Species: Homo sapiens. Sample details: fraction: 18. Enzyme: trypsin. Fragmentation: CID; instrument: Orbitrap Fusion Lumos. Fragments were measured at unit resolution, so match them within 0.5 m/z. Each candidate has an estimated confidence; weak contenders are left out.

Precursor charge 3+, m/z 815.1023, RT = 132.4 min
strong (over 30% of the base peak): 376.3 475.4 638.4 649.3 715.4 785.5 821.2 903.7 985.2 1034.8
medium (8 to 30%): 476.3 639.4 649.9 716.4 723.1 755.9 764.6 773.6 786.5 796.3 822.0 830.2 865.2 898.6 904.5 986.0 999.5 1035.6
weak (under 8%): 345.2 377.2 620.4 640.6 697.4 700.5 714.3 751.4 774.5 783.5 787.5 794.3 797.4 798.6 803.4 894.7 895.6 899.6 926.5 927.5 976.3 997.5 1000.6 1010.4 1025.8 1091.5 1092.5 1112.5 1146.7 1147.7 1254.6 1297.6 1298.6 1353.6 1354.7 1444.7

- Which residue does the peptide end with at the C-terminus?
  That is lysine (K).

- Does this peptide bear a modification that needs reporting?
  Yes. Modification entry: a TMT 6/10/11-plex tag on the N-terminus and a TMT 6/10/11-plex tag on K18.

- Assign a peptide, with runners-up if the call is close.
  (+229.16)-DPSSVPNADNAFTLFYVK(+229.16) (0.99)

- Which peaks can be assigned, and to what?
  376.3 y1, 475.4 y2, 638.4 y3, 785.5 y4, 898.6 y5, 999.5 y6, 1146.7 y7, 865.2 y13^2, 345.2 b1, 715.4 b5, 926.5 b7, 997.5 b8, 1112.5 b9, 1297.6 b11, 649.3 b11^2, 1444.7 b12, 723.1 b12^2, 773.6 b13^2, 830.2 b14^2, 903.7 b15^2, 985.2 b16^2, 1034.8 b17^2, 620.4 y3-H2O, 697.4 b5-H2O, 794.3 b6-H2O, 764.6 b13-H2O^2, 821.2 b14-H2O^2, 377.2 y1 13C, 476.3 y2 13C, 639.4 y3 13C, 716.4 b5 13C, 786.5 y4 13C, 899.6 y5 13C, 927.5 b7 13C, 1000.6 y6 13C, 1147.7 y7 13C, 1298.6 b11 13C

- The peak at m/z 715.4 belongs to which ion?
  Ion b5 is the peak at m/z 715.4: the first 5 residues (DPSSV), charge 1+.

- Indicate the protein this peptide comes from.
  Conserved oligomeric Golgi complex subunit 3 (COG3, Q96JB2), residues 282 to 299.

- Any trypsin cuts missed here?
  No missed sites.